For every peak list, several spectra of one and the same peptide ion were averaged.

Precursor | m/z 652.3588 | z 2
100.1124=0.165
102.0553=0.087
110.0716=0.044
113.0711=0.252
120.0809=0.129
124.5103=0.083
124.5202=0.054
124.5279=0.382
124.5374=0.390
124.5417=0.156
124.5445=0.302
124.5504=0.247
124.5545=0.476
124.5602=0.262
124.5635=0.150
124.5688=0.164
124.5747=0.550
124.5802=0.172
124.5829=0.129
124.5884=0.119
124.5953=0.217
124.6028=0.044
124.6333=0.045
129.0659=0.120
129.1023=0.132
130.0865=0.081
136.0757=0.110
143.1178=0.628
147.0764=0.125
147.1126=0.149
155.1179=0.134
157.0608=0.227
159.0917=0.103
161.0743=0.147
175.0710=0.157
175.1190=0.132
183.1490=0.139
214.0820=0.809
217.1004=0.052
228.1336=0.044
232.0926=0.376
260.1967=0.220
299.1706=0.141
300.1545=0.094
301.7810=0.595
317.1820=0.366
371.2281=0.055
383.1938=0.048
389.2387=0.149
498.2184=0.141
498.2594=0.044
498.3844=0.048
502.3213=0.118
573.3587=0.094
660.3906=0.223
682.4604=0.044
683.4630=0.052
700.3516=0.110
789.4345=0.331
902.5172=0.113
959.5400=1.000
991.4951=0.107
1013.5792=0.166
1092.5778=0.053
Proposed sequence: SSGIGLESALELK
Chance of being right: 99%
Explained intensity: 36% | Organism: Escherichia coli | Order taken from the database: none
Marked peaks:
100.1124=0.165 n/a
102.0553=0.087 Imm-E
110.0716=0.044 n/a
113.0711=0.252 n/a
120.0809=0.129 n/a
124.5103=0.083 n/a
124.5202=0.054 n/a
124.5279=0.382 n/a
124.5374=0.390 n/a
124.5417=0.156 n/a
124.5445=0.302 n/a
124.5504=0.247 n/a
124.5545=0.476 n/a
124.5602=0.262 n/a
124.5635=0.150 n/a
124.5688=0.164 n/a
124.5747=0.550 n/a
124.5802=0.172 n/a
124.5829=0.129 n/a
124.5884=0.119 n/a
124.5953=0.217 n/a
124.6028=0.044 n/a
124.6333=0.045 n/a
129.0659=0.120 n/a
129.1023=0.132 y1-H2O
130.0865=0.081 y1-NH3
136.0757=0.110 n/a
143.1178=0.628 n/a
147.0764=0.125 a2
147.1126=0.149 y1
155.1179=0.134 n/a
157.0608=0.227 b2-H2O
159.0917=0.103 n/a
161.0743=0.147 n/a
175.0710=0.157 b2
175.1190=0.132 n/a
183.1490=0.139 n/a
214.0820=0.809 b3-H2O
217.1004=0.052 n/a
228.1336=0.044 internal GIG
232.0926=0.376 b3
260.1967=0.220 y2
299.1706=0.141 n/a
300.1545=0.094 internal GLE
301.7810=0.595 n/a
317.1820=0.366 n/a
371.2281=0.055 y3-H2O
383.1938=0.048 n/a
389.2387=0.149 y3
498.2184=0.141 n/a
498.2594=0.044 n/a
498.3844=0.048 n/a
502.3213=0.118 y4
573.3587=0.094 y5
660.3906=0.223 y6
682.4604=0.044 n/a
683.4630=0.052 n/a
700.3516=0.110 n/a
789.4345=0.331 y7
902.5172=0.113 y8
959.5400=1.000 y9
991.4951=0.107 n/a
1013.5792=0.166 n/a
1092.5778=0.053 n/a

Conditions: Organism: Escherichia coli. MS2 fragmentation method: HCD.